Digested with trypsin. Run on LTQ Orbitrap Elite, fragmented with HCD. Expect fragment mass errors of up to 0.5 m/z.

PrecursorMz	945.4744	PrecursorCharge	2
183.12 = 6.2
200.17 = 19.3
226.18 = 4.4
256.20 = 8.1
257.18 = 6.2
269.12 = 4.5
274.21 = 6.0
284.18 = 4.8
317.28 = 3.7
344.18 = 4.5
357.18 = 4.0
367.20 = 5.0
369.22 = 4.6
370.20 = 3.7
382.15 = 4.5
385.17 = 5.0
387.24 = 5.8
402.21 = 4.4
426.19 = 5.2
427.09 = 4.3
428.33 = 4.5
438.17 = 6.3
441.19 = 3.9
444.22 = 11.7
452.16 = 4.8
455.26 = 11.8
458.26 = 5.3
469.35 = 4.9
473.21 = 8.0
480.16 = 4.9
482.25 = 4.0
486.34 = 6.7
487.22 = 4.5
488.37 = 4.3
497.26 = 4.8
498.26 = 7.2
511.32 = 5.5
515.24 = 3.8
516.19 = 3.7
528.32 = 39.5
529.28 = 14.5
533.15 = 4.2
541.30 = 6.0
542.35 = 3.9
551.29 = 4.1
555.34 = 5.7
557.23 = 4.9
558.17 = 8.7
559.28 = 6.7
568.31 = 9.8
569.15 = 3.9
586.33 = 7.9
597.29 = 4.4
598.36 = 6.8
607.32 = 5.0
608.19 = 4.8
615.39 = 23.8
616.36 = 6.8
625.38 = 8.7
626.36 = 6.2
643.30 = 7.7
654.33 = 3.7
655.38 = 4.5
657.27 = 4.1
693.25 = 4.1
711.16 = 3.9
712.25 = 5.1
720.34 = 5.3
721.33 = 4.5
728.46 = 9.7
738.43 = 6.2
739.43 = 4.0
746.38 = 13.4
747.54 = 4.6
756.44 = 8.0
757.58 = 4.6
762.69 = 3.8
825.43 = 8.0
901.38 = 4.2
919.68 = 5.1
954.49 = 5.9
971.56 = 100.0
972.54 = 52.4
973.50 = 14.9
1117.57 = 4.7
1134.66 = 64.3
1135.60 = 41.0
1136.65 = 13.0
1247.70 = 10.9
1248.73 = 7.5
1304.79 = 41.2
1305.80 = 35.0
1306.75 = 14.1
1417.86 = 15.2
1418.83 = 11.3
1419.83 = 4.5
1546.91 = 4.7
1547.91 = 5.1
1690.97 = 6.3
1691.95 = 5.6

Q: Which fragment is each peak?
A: b2-NH3 = 183.12 | b2 = 200.17 | b3 = 257.18 | y3 = 317.28 | b4 = 344.18 | b5-H2O = 455.26 | b5 = 473.21 | y9++ = 486.34 | y5-NH3 = 511.32 | y5 = 528.32 | y5 iso1 = 529.28 | b6-H2O = 568.31 | b6-H2O iso1 = 569.15 | b6 = 586.33 | y6-NH3 = 598.36 | y6 or a7 = 615.39 | b7-H2O = 625.38 | b7 = 643.30 | a8 or y7-H2O = 728.46 | b8-H2O = 738.43 | y7 = 746.38 | y7 iso1 = 747.54 | b8 = 756.44 | b8 iso1 = 757.58 | y9-NH3 = 954.49 | y9 = 971.56 | y9 iso1 = 972.54 | y10-NH3 = 1117.57 | y10 = 1134.66 | y10 iso1 = 1135.60 | y11 = 1247.70 | y11 iso1 = 1248.73 | y12 = 1304.79 | y12 iso1 = 1305.80 | y13 = 1417.86 | y13 iso1 = 1418.83 | y14 = 1546.91 | y14 iso1 = 1547.91 | y16 = 1690.97 | y16 iso1 = 1691.95

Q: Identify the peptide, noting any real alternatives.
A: AQGSELGIYPQMSPNGIK
Certainty: secure, 99%

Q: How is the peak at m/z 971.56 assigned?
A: At m/z 971.56: y9, corresponding to the last 9 residues (PQMSPNGIK), charge 1+.

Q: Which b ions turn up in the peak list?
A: b2, b3, b4, b5, b6, b7 and b8.

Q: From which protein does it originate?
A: Iron-sulfur cluster carrier protein (Ccel_0628, B8I785, Ruminiclostridium cellulolyticum), residues 97 to 114.

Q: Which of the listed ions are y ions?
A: y3, y5, y7, y9, y10, y11, y12, y13, y14 and y16.